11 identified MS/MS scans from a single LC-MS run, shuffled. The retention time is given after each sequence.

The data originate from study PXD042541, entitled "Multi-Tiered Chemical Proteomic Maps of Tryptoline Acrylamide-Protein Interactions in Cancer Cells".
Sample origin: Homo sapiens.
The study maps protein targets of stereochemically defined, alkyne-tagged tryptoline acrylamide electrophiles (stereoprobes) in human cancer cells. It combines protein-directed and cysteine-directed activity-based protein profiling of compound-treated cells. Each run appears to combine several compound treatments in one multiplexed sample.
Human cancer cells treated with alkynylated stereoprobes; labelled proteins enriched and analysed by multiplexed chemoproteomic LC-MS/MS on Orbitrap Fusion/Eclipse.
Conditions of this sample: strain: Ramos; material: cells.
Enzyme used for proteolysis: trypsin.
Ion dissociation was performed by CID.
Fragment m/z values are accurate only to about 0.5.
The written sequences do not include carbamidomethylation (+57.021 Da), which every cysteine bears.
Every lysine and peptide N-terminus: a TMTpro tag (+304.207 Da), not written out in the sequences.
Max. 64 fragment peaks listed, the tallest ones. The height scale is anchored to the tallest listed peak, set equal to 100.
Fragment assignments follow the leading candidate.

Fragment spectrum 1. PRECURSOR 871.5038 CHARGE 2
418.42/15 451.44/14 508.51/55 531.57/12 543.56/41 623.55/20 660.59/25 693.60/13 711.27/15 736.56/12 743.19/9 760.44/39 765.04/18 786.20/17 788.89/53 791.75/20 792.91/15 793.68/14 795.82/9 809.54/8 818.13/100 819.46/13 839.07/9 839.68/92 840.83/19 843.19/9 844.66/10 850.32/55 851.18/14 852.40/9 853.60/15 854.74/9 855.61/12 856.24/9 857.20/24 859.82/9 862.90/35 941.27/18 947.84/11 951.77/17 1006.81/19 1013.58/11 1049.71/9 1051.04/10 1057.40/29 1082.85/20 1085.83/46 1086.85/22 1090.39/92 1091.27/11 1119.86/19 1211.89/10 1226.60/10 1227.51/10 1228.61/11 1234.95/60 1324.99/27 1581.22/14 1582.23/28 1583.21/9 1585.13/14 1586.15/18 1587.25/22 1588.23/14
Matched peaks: 418.42 (b1), 451.44 (y1), 508.51 (y2), 531.57 (b2), 623.55 (y3), 660.59 (b3), 736.56 (y4), 791.75 (b4), 850.32 (y5), 851.18 (y5 isotope), 862.90 (precursor-H2O 2+), 951.77 (y6), 1006.81 (b6), 1082.85 (y7), 1119.86 (b7), 1211.89 (y8), 1234.95 (b8), 1324.99 (y9)
Best candidate: ILEMTNIDGK (0.99)
Eluted at 89.6 min

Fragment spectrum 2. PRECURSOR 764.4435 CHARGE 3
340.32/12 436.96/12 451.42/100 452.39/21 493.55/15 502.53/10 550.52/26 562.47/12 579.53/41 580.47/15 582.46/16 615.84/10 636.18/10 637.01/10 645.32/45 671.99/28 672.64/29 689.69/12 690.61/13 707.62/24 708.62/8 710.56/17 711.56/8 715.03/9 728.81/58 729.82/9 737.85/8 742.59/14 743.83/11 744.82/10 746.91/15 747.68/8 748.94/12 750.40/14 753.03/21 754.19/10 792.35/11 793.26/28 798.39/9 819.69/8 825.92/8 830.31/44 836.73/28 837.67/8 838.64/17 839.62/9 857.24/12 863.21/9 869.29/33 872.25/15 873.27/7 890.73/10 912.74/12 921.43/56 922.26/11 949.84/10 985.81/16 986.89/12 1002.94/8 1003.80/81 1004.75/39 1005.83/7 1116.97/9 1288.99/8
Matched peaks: 451.42 (y1), 452.39 (y1 isotope), 493.55 (b7-H2O 2+), 502.53 (b7 2+), 562.47 (y2-NH3), 579.53 (y2), 580.47 (y2 isotope), 615.84 (b9 2+), 645.32 (y8 2+), 671.99 (b10 2+), 689.69 (b4 or y3-H2O), 690.61 (y3-NH3), 707.62 (y3), 708.62 (y3 isotope), 728.81 (b11 2+), 793.26 (b12 2+ or y11-H2O 2+), 819.69 (y4-NH3), 836.73 (y4), 857.24 (b13 2+), 890.73 (b6), 921.43 (b14 2+), 949.84 (y5), 1003.80 (b7), 1004.75 (b7 isotope), 1288.99 (y8)
Best candidate: VDVANSLPELLEQQK (0.99)
Eluted at 119.4 min

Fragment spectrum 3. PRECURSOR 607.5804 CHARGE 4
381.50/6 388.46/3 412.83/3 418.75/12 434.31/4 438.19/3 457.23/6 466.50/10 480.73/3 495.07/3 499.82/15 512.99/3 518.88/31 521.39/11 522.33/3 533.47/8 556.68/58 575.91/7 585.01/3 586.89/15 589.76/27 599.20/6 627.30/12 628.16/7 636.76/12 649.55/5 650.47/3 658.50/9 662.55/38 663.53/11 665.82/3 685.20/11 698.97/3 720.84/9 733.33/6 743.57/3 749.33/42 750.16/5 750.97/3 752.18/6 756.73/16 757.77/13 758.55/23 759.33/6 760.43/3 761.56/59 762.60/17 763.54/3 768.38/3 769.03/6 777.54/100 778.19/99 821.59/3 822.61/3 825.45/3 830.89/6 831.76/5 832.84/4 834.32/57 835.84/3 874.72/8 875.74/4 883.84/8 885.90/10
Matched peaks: 499.82 (y10 3+), 518.88 (y11 3+), 521.39 (y4), 522.33 (y4 isotope), 533.47 (b2), 556.68 (y12 3+), 589.76 (y13 3+), 636.76 (b12 3+), 658.50 (y5), 662.55 (b3), 663.53 (b3 isotope), 685.20 (y8 2+), 720.84 (y9 2+), 749.33 (y10 2+), 761.56 (b4), 762.60 (b4 isotope), 777.54 (y11 2+), 821.59 (y6), 834.32 (y12 2+), 874.72 (b5), 875.74 (b5 isotope), 885.90 (b11 2+)
Best candidate: EVEVIGGADKYHSVCR (0.99)
Eluted at 31.2 min

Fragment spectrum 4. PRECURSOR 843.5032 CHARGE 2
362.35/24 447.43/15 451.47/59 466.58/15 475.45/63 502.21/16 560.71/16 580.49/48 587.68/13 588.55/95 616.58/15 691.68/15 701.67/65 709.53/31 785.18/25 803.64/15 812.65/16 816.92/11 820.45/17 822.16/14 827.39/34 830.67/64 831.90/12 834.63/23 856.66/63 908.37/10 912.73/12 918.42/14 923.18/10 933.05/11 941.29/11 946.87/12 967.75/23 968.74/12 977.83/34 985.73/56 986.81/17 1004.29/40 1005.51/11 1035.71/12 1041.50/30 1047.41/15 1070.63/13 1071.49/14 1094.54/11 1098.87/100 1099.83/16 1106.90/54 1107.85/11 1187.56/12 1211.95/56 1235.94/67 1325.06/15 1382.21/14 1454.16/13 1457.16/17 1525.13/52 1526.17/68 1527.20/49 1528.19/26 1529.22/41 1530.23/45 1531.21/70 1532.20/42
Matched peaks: 362.35 (b1), 447.43 (a2), 451.47 (y1), 475.45 (b2), 560.71 (a3), 580.49 (y2), 588.55 (b3), 701.67 (b4), 709.53 (y3), 812.65 (b5-H2O), 830.67 (b5), 834.63 (precursor-H2O 2+), 856.66 (y4), 967.75 (y5-H2O), 968.74 (y5-H2O isotope), 977.83 (b6), 985.73 (y5), 986.81 (y5 isotope), 1098.87 (y6), 1099.83 (y6 isotope), 1106.90 (b7), 1107.85 (b7 isotope), 1211.95 (y7), 1235.94 (b8), 1325.06 (y8)
Best candidate: GLILEFEEK (0.99)
Eluted at 105.2 min

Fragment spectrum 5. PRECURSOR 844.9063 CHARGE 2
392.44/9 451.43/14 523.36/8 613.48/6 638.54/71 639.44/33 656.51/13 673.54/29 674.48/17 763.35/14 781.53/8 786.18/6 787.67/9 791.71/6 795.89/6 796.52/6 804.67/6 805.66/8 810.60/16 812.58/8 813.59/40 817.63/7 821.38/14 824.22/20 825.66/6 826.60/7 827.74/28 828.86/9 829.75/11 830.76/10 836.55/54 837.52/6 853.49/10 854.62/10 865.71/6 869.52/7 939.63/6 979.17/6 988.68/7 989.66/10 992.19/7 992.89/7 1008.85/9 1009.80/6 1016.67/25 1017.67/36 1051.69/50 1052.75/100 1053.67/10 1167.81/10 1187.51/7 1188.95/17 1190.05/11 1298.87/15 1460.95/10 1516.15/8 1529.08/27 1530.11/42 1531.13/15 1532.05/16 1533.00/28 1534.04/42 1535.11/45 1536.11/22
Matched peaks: 392.44 (b1), 523.36 (b2), 638.54 (b3), 639.44 (b3 isotope), 656.51 (y5-NH3), 673.54 (y5), 674.48 (y5 isotope), 825.66 (a5), 836.55 (y6), 837.52 (y6 isotope), 853.49 (b5), 988.68 (a6), 1016.67 (b6), 1051.69 (y8)
Best candidate: SMDSQYPWSQR (0.95)
Eluted at 41.9 min

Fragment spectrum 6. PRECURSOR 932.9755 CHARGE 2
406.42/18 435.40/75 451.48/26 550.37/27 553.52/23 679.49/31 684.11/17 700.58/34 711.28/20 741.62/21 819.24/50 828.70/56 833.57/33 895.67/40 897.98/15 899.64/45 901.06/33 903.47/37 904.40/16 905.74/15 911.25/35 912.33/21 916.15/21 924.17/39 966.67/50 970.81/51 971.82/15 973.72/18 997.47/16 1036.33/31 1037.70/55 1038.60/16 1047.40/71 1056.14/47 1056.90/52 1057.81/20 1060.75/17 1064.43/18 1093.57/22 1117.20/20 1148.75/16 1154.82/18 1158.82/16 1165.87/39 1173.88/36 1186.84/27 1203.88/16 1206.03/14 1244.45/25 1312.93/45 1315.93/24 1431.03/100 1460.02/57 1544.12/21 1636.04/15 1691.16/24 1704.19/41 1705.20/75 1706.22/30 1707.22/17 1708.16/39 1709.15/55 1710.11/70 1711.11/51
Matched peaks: 406.42 (b1), 435.40 (y3), 550.37 (y4), 553.52 (b2), 679.49 (y5), 700.58 (b3), 828.70 (b4), 895.67 (y7), 899.64 (b5), 924.17 (precursor-H2O 2+), 966.67 (y8), 970.81 (b6), 971.82 (b6 isotope), 1037.70 (y9), 1038.60 (y9 isotope), 1148.75 (y10-NH3), 1158.82 (a8), 1165.87 (y10), 1186.84 (b8), 1312.93 (y11), 1315.93 (b9), 1431.03 (b10), 1460.02 (y12), 1544.12 (b11), 1691.16 (b12)
Best candidate: TFFQAASEEDIFR (0.99)
Eluted at 106.7 min

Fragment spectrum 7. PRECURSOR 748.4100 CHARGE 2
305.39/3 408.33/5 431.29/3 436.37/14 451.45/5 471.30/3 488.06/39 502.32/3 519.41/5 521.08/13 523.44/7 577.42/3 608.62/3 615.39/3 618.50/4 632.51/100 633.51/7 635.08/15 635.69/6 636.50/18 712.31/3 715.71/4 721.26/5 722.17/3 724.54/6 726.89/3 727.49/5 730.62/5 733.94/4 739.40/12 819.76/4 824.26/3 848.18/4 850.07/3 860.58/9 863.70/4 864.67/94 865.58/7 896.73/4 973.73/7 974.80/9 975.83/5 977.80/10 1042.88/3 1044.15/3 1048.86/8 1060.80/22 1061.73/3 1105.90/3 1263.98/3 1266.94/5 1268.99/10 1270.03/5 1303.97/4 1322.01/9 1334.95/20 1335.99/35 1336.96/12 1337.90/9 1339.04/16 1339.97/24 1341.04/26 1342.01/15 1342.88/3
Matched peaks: 408.33 (a1), 436.37 (b1), 502.32 (y5-NH3), 519.41 (y5), 523.44 (b2), 608.62 (a3), 615.39 (y6-NH3), 618.50 (b3-H2O), 632.51 (y6), 633.51 (y6 isotope), 636.50 (b3), 739.40 (precursor-H2O 2+), 860.58 (y8), 864.67 (b5), 865.58 (b5 isotope), 973.73 (y9), 977.80 (b6), 1048.86 (b7), 1060.80 (y10), 1061.73 (y10 isotope), 1105.90 (b8), 1303.97 (b10-H2O), 1322.01 (b10)
Best candidate: MSLIDLAGSER (0.99)
Eluted at 83.1 min

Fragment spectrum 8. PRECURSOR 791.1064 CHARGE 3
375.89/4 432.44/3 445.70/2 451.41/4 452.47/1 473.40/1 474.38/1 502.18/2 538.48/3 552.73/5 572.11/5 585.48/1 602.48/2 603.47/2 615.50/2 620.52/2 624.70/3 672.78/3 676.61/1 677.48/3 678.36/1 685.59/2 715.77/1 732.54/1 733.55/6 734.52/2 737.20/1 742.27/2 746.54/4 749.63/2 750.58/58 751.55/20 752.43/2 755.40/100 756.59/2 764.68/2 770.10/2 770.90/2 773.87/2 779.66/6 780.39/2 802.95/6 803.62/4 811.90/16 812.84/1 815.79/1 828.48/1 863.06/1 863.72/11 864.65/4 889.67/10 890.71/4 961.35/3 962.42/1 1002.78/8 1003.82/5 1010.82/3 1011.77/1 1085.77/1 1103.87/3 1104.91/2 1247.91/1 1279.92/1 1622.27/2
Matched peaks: 375.89 (y4 2+), 432.44 (y5 2+), 451.41 (y1), 452.47 (y1 isotope), 538.48 (y2), 552.73 (b8 2+), 572.11 (b9-H2O 2+), 624.70 (b10 2+), 677.48 (b4), 678.36 (b4 isotope), 742.27 (y11 2+), 750.58 (y4), 751.55 (y4 isotope), 755.40 (b12 2+), 811.90 (b13 2+), 863.72 (y5), 864.65 (y5 isotope), 889.67 (b6), 890.71 (b6 isotope), 961.35 (b16 2+), 1002.78 (b7), 1003.82 (b7 isotope), 1010.82 (y6), 1011.77 (y6 isotope), 1103.87 (b8), 1104.91 (b8 isotope)
Best candidate: GGEELVLTGSNFLPDSK (0.99)
Eluted at 107.9 min

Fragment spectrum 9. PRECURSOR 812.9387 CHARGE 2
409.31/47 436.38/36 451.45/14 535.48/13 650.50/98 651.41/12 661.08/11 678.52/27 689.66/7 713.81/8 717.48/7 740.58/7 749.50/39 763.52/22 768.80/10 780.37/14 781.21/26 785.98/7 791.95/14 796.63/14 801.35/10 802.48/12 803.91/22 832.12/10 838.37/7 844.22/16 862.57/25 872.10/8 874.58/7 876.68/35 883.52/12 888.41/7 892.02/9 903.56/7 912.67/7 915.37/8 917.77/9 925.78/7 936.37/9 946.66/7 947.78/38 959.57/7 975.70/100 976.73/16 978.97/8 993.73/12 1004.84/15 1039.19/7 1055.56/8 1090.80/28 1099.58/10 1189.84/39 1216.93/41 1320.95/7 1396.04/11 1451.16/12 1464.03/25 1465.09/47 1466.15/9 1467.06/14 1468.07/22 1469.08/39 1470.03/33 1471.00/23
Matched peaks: 409.31 (y3), 436.38 (b1), 535.48 (b2), 650.50 (b3), 651.41 (b3 isotope), 678.52 (y6), 749.50 (y7), 763.52 (b4), 803.91 (precursor-H2O 2+), 862.57 (y8), 876.68 (b5), 947.78 (b6), 975.70 (y9), 976.73 (y9 isotope), 1004.84 (b7), 1090.80 (y10), 1189.84 (y11), 1216.93 (b9), 1451.16 (b11)
Best candidate: MVDILAGPDAYR (0.99)
Eluted at 92.2 min

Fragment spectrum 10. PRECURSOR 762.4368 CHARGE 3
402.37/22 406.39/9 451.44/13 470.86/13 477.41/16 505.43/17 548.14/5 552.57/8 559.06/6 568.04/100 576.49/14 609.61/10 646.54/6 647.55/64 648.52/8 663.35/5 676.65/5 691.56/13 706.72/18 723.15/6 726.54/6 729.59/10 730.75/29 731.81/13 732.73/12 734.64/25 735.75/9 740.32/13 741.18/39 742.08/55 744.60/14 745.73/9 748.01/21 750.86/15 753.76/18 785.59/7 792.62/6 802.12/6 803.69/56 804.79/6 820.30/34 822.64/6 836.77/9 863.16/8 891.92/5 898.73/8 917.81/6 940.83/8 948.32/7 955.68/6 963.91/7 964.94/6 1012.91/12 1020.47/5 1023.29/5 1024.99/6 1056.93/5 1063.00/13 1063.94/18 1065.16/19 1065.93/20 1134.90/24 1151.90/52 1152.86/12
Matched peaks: 402.37 (y5 2+), 451.44 (y1), 477.41 (a2), 505.43 (b2), 552.57 (y2), 576.49 (b3 or b10 2+), 609.61 (y3), 647.55 (b4), 648.52 (b4 isotope), 706.72 (y4), 723.15 (y12 2+), 726.54 (b5-H2O), 742.08 (b13 2+), 744.60 (b5), 785.59 (y5-H2O), 803.69 (y5), 804.79 (y5 isotope), 820.30 (y14 2+), 898.73 (b7), 940.83 (y6), 955.68 (y17 2+), 1134.90 (y8), 1151.90 (b10), 1152.86 (b10 isotope)
Best candidate: AEAAPPGPGVPPHPPGTK (0.99)
Eluted at 31.4 min

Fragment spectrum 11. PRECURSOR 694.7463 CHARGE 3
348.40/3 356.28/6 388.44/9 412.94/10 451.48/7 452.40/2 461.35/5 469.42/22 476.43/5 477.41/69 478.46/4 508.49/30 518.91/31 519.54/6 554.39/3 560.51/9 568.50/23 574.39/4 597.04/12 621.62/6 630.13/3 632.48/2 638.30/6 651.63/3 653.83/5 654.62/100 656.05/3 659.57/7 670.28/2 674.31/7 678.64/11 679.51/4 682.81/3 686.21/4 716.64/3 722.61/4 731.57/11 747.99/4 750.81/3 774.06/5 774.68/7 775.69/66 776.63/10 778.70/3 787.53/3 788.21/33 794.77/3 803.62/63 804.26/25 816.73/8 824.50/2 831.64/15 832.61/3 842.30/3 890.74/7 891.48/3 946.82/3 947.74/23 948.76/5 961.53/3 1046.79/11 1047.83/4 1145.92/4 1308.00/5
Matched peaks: 388.44 (y5 2+), 412.94 (b5 2+), 451.48 (y1), 452.40 (y1 isotope), 469.42 (b6 2+), 477.41 (b2), 478.46 (b2 isotope), 508.49 (y2), 518.91 (b7 2+), 568.50 (b8 2+), 574.39 (b3), 597.04 (b9 2+), 621.62 (y3), 630.13 (y10 2+), 654.62 (b10 2+), 678.64 (y4), 679.51 (y4 isotope), 722.61 (b12-H2O 2+), 731.57 (b12 2+), 775.69 (y5), 776.63 (y5 isotope), 788.21 (b13 2+), 803.62 (y13 2+), 816.73 (b14 2+), 890.74 (y6), 947.74 (y7), 948.76 (y7 isotope), 1046.79 (y8), 1047.83 (y8 isotope), 1145.92 (y9), 1308.00 (b10)
Best candidate: GDPHILVVGDPGLGK (0.99)
Eluted at 71.4 min